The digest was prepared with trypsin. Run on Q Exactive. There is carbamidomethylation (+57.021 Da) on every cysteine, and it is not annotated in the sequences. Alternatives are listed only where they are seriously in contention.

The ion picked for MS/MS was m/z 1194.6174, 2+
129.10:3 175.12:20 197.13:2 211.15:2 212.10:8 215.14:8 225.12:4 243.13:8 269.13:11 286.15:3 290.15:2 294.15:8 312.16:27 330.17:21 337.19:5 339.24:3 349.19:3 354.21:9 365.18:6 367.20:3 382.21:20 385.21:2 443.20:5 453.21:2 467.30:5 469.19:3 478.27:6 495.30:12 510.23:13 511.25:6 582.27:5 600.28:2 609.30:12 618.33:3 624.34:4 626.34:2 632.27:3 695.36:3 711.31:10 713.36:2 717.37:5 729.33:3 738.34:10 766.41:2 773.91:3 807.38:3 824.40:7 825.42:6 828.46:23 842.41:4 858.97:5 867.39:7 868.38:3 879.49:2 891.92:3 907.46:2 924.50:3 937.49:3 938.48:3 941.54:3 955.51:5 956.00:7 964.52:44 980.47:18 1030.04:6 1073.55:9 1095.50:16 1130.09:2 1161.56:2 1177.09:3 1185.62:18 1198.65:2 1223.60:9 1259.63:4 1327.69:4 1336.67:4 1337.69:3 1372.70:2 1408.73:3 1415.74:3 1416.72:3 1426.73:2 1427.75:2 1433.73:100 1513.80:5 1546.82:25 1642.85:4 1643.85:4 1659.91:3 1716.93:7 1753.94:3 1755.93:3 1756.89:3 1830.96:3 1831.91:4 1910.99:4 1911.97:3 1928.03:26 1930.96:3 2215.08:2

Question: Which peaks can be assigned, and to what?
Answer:
175.12  y1
290.15  y2
453.21  y3
510.23  y4
609.30  y5
738.34  y6
867.39  y7
980.47  y8
1095.50  y9
1223.60  y10
1336.67  y11
1433.73  y12
717.37  y12++
1546.82  y13
773.91  y13++
1659.91  y14
1716.93  y15
858.97  y15++
1830.96  y16
1928.03  y17
964.52  y17++
1030.04  y18++
1073.55  y19++
1130.09  y20++
243.13  b2
330.17  b3
729.33  b7
842.41  b8
955.51  b9
1416.72  y12-NH3
1910.99  y17-NH3
956.00  y17-NH3++
225.12  b2-H2O
312.16  b3-H2O
443.20  b4-H2O
711.31  b7-H2O
824.40  b8-H2O
937.49  b9-H2O
215.14  a2
1185.62  prec-H2O++
211.15  int(LP)
212.10  int(PN)
269.13  int(PNG)
339.24  int(PLK)
382.21  int(PNGL)
495.30  int(PNGLL)

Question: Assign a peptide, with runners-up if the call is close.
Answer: EISMPNGLLPLKDIEEVGYDR
Conf.: 0.99

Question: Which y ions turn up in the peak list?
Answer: y1, y2, y3, y4, y5, y6, y7, y8, y9, y10, y11, y12, y13, y14, y15, y16, y17, y18, y19 and y20.

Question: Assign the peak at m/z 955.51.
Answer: The signal at m/z 955.51 is annotated b9: the first 9 residues (EISMPNGLL), charge 1+.

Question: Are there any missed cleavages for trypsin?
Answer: 1, on the C-terminal side of K12.